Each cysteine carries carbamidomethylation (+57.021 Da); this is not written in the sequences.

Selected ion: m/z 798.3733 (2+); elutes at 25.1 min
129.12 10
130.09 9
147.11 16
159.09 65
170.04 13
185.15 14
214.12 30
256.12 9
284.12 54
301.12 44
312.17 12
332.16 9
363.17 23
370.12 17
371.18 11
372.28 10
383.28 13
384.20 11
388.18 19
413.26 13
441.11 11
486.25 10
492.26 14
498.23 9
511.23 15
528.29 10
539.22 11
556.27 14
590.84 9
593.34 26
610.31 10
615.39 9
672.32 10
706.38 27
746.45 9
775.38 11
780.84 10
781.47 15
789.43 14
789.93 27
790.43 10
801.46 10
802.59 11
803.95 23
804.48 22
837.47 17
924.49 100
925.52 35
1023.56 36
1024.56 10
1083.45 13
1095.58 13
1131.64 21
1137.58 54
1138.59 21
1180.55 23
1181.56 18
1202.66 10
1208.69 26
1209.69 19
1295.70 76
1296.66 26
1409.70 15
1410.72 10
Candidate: WNSANVSMLTETDK
Certainty: near certain, 99%
PTMs: none; Precursor error: +1.5 ppm; Source protein: DNA-directed RNA polymerase subunit Rpo3 (rpo3, A9A5C5); Location: 165-178; Measured neutral mass: 1594.732 Da; Order taken from the database: T12-D13
Peak assignments: 129.12 -> y1-H2O+, 147.11 -> y1+, 284.12 -> b2-NH3+, 301.12 -> b2+, 363.17 -> y3+, 370.12 -> b3-H2O+, 388.18 -> b3+, 492.26 -> y4+, 556.27 -> b5-NH3+, 593.34 -> y5+, 672.32 -> b6+, 706.38 -> y6+, 789.43 -> parent-H2O++, 837.47 -> y7+, 924.49 -> y8+, 925.52 -> y8+ iso1, 1023.56 -> y9+, 1024.56 -> y9+ iso1, 1137.58 -> y10+, 1138.59 -> y10+ iso1, 1208.69 -> y11+, 1209.69 -> y11+ iso1, 1295.70 -> y12+, 1296.66 -> y12+ iso1, 1409.70 -> y13+, 1410.72 -> y13+ iso1

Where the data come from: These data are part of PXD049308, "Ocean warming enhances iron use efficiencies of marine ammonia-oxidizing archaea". Sample origin: Nitrosopumilus maritimus SCM1. Experimental condition: strain: SCM1; material: whole cells; medium: trace metal clean medium with 1 mM ammonia. The proteins underwent trypsin digestion. Mass spectrometer: Orbitrap Fusion. Fragment tolerance: 0.5 m/z.